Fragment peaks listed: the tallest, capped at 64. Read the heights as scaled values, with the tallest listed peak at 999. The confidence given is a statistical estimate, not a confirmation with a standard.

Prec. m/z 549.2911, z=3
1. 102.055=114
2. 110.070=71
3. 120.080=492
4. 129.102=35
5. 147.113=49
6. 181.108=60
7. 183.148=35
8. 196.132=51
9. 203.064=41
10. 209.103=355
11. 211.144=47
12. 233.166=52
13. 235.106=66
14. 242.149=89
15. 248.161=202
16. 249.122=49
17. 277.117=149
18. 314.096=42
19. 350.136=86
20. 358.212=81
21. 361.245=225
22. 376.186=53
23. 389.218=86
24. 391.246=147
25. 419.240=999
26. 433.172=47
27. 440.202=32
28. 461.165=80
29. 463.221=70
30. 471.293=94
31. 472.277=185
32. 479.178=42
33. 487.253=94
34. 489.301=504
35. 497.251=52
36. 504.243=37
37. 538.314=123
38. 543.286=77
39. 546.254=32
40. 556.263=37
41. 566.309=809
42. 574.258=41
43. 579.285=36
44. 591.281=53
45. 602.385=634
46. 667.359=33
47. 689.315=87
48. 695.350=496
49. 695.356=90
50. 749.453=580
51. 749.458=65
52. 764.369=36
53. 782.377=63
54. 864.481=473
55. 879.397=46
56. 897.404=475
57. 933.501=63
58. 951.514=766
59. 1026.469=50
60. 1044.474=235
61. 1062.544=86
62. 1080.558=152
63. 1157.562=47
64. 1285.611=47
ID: HAPIFESDFIQITK (0.99)
Modified residues: none; Theoretical neutral mass: 1644.8512 Da; Mass error: +0.2 ppm; Explained intensity: 89%; Cleavages seen: 11 of 13; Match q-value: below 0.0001; Neutral mass: 1644.851 Da
Fragment ions:
ion	m/z
b4	419.240
b5	566.309
y8	951.514
y5	602.385
y4	489.301
b6	695.350
imm. F	120.080
b8	897.404
y7	864.481
b2	209.103
b9	1044.474
y3	361.245
y2	248.161
y4-17	472.277
y9	1080.558
internal FE	277.117
a4	391.246
a5	538.314
imm. E	102.055
internal PIFE	487.253
y4-18	471.293
internal IQ	242.149
internal PIFESD	689.315
internal FIQ	389.218
y9-18	1062.544
internal SDF	350.136
internal PIF	358.212
prec-18(3+)	543.286
imm. H	110.070
internal SDFI	463.221
y6	749.458
y8-18	933.501
b7	782.377
a2	181.108
internal DFI	376.186
b9-18	1026.469
internal FE-28	249.122
y1	147.113
b10	1157.562
b11	1285.611
internal PI	211.144
b8-18	879.397
internal FESD	479.178
internal SD	203.064
internal DFIQ	504.243
b10(2+)	579.285
b7-18	764.369
internal PI-28	183.148
y1-18	129.102
a6	667.359
b8-18(2+)	440.202

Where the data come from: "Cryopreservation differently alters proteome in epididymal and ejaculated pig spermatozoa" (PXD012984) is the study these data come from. This one is from Sus scrofa domesticus. Experimental condition: material: spermatozoa. Protease used: trypsin. MS instrument: TripleTOF 5600.